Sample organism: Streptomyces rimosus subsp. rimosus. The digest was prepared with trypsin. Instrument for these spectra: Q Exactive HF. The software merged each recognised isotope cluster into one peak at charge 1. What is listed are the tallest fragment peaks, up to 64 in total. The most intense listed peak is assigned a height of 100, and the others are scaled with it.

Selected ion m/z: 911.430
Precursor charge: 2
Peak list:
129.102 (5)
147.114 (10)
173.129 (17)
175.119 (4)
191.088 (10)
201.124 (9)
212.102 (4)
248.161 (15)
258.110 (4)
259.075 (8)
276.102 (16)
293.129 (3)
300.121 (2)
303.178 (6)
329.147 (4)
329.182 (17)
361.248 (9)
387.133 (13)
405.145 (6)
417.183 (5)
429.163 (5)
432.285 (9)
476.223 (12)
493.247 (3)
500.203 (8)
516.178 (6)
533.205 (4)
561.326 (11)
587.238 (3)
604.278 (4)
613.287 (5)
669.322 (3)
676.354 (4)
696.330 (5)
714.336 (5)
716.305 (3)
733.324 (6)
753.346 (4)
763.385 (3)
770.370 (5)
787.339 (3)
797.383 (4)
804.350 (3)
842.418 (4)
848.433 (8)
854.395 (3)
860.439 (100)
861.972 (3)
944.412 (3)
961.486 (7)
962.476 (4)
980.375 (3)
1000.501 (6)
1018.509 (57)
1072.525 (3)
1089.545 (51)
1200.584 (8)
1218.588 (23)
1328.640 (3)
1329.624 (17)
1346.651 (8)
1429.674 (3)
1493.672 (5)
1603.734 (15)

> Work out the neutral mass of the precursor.
The value is 1820.845 Da, the product of (m/z − 1.00728) and 2.

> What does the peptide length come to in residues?
Peptide length = 17 residues.

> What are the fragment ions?
129.102 = y_1-H2O, 147.114 = y_1, 173.129 = a_2, 201.124 = b_2, 248.161 = y_2, 258.110 = int QE, 276.102 = int QM[+15.9949], 300.121 = int PSD, 329.147 = int QEA, 329.182 = b_3, 361.248 = y_3, 387.133 = int M[+15.9949]QE-H2O, 405.145 = int M[+15.9949]QE, 429.163 = int PSDE, 432.285 = y_4, 476.223 = b_4, 500.203 = int PSDEA, 533.205 = int QM[+15.9949]QE, 561.326 = y_5, 604.278 = b_5, 613.287 = int PSDEAL, 669.322 = b_6-CH4SO, 676.354 = y_6, 733.324 = b_6, 763.385 = y_7, 797.383 = b_8-CH4SO, 804.350 = b_7, 860.439 = y_8, 944.412 = b_9-H2O, 961.486 = y_9, 1000.501 = y_10-H2O, 1018.509 = y_10, 1072.525 = y_11-NH3, 1089.545 = y_11, 1200.584 = y_12-H2O, 1218.588 = y_12, 1328.640 = y_13-H2O, 1329.624 = y_13-NH3, 1346.651 = y_13, 1493.672 = y_14, 1603.734 = y_15-H2O

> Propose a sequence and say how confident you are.
SLQM[+15.9949]QEAGTPSDEALTK (prob. 0.99)

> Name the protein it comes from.
Ectoine hydroxylase (SRIMR7_31765, A0ABY3Z8V4), residues 209 to 225.

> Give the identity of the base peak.
m/z 860.439 is labelled y_8, which refers to the last 8 residues (PSDEALTK), charge 1+.

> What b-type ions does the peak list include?
b2, b3, b4, b5, b6 and b7.